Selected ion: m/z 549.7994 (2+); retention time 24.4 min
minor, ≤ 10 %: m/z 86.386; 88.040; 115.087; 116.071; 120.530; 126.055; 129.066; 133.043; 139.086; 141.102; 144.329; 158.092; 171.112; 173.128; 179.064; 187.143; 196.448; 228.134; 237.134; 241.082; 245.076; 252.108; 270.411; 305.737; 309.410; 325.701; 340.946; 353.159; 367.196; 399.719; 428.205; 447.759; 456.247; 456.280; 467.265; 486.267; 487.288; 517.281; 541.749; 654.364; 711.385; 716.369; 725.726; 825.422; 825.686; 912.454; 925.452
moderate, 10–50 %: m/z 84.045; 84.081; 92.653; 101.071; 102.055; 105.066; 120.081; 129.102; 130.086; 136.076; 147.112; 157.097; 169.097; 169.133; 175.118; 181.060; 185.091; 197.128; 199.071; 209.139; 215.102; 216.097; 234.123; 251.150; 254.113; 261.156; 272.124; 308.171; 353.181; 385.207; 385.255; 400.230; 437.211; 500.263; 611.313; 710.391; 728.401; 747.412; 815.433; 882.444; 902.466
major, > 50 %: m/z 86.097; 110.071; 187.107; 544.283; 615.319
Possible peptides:
- VPSSIAGSPGAR: 0.99
PTMs: none
Molecular formula: C46H79N15O16
Monoisotopic mass: 1097.5829 Da
Precursor error: +1.2 ppm
Share of listed intensity explained: 37%
Source protein: DENN domain containing 4C (DENND4C, A0A671YX40)
Position in protein: 1330-1341
Precursor neutral mass: 1097.584 Da
Identified fragments: y7 (615.319), imm. L/I (86.097), y6 (544.283), y10 (902.466), internal AGS (216.097), a2 (169.133), y1 (175.118), y11++ (500.263), internal PSS-H2O (254.113), b2 (197.128), y9 (815.433), y8-H2O (710.391), y8 (728.401), b4-H2O (353.181), y4 (400.230), internal PSS (272.124), internal PSSI (385.207), internal PSSIA (456.247), y1-NH3 (158.092)

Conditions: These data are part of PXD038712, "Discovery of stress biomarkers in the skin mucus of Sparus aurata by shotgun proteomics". Sample organism: Sparus aurata. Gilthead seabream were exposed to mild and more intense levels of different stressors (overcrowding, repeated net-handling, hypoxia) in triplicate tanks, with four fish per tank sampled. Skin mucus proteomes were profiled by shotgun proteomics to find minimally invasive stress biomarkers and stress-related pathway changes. Conditions of this sample: material: skin mucus; treatment: hypoxia. Protease: trypsin. Analysis was carried out on Q Exactive.